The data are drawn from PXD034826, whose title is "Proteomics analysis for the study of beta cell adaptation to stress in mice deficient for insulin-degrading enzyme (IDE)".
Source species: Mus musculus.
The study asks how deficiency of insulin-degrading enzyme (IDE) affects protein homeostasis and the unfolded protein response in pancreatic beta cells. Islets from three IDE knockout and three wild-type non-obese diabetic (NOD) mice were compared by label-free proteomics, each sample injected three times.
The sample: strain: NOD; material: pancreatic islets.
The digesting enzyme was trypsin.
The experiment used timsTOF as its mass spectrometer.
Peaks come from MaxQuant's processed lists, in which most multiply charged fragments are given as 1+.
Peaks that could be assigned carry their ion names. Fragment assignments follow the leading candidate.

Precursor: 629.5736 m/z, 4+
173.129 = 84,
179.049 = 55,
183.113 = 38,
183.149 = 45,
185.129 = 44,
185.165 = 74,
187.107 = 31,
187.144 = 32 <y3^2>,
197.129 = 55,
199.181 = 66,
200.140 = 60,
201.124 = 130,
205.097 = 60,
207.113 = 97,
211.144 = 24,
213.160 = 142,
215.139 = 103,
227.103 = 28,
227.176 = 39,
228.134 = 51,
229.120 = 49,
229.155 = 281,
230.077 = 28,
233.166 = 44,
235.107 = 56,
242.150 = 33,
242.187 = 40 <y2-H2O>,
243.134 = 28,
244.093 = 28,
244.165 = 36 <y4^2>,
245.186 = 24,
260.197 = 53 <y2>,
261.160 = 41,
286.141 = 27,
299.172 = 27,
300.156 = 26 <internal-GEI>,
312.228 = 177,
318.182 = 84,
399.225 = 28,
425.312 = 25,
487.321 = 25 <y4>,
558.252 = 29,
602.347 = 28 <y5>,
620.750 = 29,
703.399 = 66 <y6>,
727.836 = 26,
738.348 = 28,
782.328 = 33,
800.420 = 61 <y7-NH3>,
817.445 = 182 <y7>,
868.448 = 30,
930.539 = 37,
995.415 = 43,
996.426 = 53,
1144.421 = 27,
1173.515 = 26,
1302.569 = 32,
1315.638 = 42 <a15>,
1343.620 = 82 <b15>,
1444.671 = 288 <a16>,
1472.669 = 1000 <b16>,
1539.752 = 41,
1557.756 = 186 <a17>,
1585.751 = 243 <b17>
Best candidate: GIEGAQASPLVPGAGEIINTDNIIK, carrying a calcium ion in place of two protons (+37.947 Da) at an undetermined site (prob. 0.40)
Observed mass: 2514.265 Da